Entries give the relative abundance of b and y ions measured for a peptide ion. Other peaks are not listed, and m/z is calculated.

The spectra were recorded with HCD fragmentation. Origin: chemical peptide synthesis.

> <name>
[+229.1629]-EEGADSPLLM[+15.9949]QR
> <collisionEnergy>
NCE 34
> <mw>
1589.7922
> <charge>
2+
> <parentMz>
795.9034
- {175.119, 39} y1
- {303.178, 18} y2
- {359.213, 38} b1
- {488.255, 26} b2
- {545.277, 18} b3
- {616.314, 17} b4
- {731.341, 100} b5
- {818.373, 53} b6
- {860.466, 5} y7
- {915.426, 13} b7
- {1028.510, 37} b8
- {1141.594, 12} b9

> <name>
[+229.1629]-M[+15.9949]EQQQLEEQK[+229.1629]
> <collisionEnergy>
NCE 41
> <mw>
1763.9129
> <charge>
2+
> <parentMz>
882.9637
- {376.276, 100} y1
- {377.206, 11} b1
- {504.334, 83} y2
- {506.248, 13} b2
- {633.377, 66} y3
- {762.419, 73} y4
- {875.504, 59} y5
- {1003.562, 26} y6
- {1131.621, 16} y7
- {1388.722, 28} y9

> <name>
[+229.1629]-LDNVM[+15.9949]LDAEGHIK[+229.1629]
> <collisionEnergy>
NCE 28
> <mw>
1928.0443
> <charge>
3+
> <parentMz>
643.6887
- {313.713, 50} y3^2
- {342.224, 46} y4^2
- {376.276, 100} y1
- {406.745, 14} y5^2
- {442.264, 68} y6^2
- {458.281, 11} b2
- {489.360, 75} y2
- {499.777, 11} y7^2
- {556.319, 14} y8^2
- {572.324, 11} b3
- {626.419, 25} y3
- {671.393, 32} b4
- {683.440, 43} y4
- {720.853, 64} b11^2
- {736.392, 11} y11^2
- {777.395, 18} b12^2
- {812.483, 18} y5
- {818.428, 25} b5
- {883.520, 11} y6
- {931.512, 7} b6
- {998.547, 11} y7
- {1046.539, 21} b7
- {1111.631, 7} y8
- {1117.576, 7} b8
- {1246.619, 11} b9
- {1303.640, 18} b10

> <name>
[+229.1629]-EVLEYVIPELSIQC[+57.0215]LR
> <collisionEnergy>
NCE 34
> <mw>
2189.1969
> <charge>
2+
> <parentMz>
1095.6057
- {175.119, 23} y1
- {288.203, 5} y2
- {359.213, 100} b1
- {448.234, 5} y3
- {458.281, 86} b2
- {558.298, 1} y9^2
- {571.365, 57} b3
- {576.292, 6} y4
- {689.376, 3} y5
- {700.408, 86} b4
- {776.408, 7} y6
- {863.471, 59} b5
- {889.492, 16} y7
- {962.540, 62} b6
- {1018.535, 3} y8
- {1075.624, 47} b7
- {1115.588, 75} y9
- {1228.672, 22} y10
- {1301.719, 2} b9
- {1327.740, 13} y11
- {1490.804, 10} y12
- {1619.846, 4} y13
- {1732.930, 3} y14
- {1831.999, 1} y15

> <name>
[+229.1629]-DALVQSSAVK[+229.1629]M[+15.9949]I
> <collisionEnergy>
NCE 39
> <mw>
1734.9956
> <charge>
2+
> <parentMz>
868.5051
- {345.197, 92} b1
- {416.234, 100} b2
- {529.318, 97} b3
- {628.387, 43} b4
- {636.395, 3} y3
- {729.440, 24} b10^2
- {735.464, 1} y4
- {756.445, 22} b5
- {802.958, 1} b11^2
- {843.477, 9} b6
- {930.509, 9} b7
- {980.565, 2} y7
- {1001.547, 12} b8
- {1100.615, 11} b9
- {1108.623, 2} y8
- {1207.692, 1} y9

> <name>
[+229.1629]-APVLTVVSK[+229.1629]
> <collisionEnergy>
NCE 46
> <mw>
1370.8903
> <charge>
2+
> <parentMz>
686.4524
- {301.207, 100} b1
- {376.276, 27} y1
- {398.260, 26} b2
- {463.308, 55} y2
- {497.328, 35} b3
- {562.376, 32} y3
- {610.413, 29} b4
- {661.445, 13} y4
- {711.460, 22} b5
- {762.492, 15} y5
- {810.529, 6} b6
- {875.576, 9} y6
- {1071.698, 5} y8

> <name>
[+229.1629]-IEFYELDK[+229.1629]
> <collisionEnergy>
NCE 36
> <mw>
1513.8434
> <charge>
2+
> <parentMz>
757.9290
- {343.254, 44} b1
- {376.276, 100} y1
- {472.297, 47} b2
- {491.303, 20} y2
- {604.387, 26} y3
- {619.365, 32} b3
- {733.429, 19} y4
- {782.429, 22} b4
- {896.493, 27} y5
- {911.471, 34} b5
- {1024.555, 16} b6
- {1043.561, 25} y6
- {1139.582, 40} b7
- {1172.604, 40} y7

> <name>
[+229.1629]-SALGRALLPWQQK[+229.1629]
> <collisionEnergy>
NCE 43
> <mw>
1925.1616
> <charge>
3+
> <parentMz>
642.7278
- {317.202, 33} b1
- {357.727, 62} b5^2
- {376.276, 100} y1
- {388.239, 43} b2
- {393.245, 20} b6^2
- {449.787, 35} b7^2
- {501.323, 45} b3
- {504.334, 74} y2
- {506.329, 18} b8^2
- {554.856, 24} b9^2
- {558.345, 21} b4
- {632.393, 61} y3
- {647.895, 13} b10^2
- {711.925, 15} b11^2
- {714.446, 12} b5
- {769.972, 4} y11^2
- {775.954, 3} b12^2
- {785.483, 11} b6
- {805.491, 5} y12^2
- {818.472, 27} y4
- {898.567, 13} b7
- {915.525, 66} y5
- {1011.651, 16} b8
- {1028.609, 7} y6
- {1212.730, 2} y8
- {1294.783, 4} b10
- {1422.842, 3} b11

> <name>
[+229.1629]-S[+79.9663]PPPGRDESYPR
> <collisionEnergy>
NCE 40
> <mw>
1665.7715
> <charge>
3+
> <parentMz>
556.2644
- {175.119, 30} y1
- {272.172, 12} y2
- {397.169, 40} b1
- {435.235, 4} y3
- {461.723, 2} y7^2
- {494.221, 2} b2
- {508.742, 2} b7^2
- {522.267, 20} y4
- {538.760, 13} y9^2
- {587.286, 33} y10^2
- {616.779, 3} b9^2
- {635.812, 100} y11^2
- {651.310, 17} y5
- {766.337, 11} y6
- {1016.476, 4} b7
- {1076.512, 3} y9

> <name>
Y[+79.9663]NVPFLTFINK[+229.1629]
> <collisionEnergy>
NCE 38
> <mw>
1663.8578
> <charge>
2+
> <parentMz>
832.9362
- {358.080, 98} b2
- {376.276, 65} y1
- {457.148, 27} b3
- {490.319, 100} y2
- {603.403, 61} y3
- {604.866, 6} y8^2
- {750.471, 62} y4
- {851.519, 84} y5
- {964.603, 32} y6
- {1111.671, 14} y7
- {1208.724, 44} y8

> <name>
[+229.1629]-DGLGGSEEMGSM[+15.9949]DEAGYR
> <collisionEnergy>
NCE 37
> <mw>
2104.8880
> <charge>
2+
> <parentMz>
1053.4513
- {175.119, 39} y1
- {338.182, 10} y2
- {345.197, 73} b1
- {395.204, 13} y3
- {402.219, 39} b2
- {466.241, 43} y4
- {515.303, 46} b3
- {572.324, 22} b4
- {595.283, 100} y5
- {629.346, 19} b5
- {710.310, 14} y6
- {716.378, 18} b6
- {845.420, 27} b7
- {974.463, 41} b8
- {1105.503, 16} b9
- {1162.525, 11} b10

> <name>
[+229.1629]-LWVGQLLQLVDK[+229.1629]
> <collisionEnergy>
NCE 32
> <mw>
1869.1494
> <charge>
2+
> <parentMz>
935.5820
- {343.254, 58} b1
- {376.276, 100} y1
- {491.303, 34} y2
- {529.334, 57} b2
- {590.371, 27} y3
- {628.402, 56} b3
- {685.423, 15} b4
- {703.455, 26} y4
- {764.458, 4} y11^2
- {813.482, 33} b5
- {831.514, 27} y5
- {926.566, 54} b6
- {944.598, 30} y6
- {1039.650, 28} b7
- {1057.682, 20} y7
- {1167.709, 23} b8
- {1185.740, 8} y8
- {1242.762, 54} y9
- {1280.793, 17} b9
- {1341.830, 23} y10
- {1379.861, 14} b10
- {1494.888, 34} b11
- {1527.910, 29} y11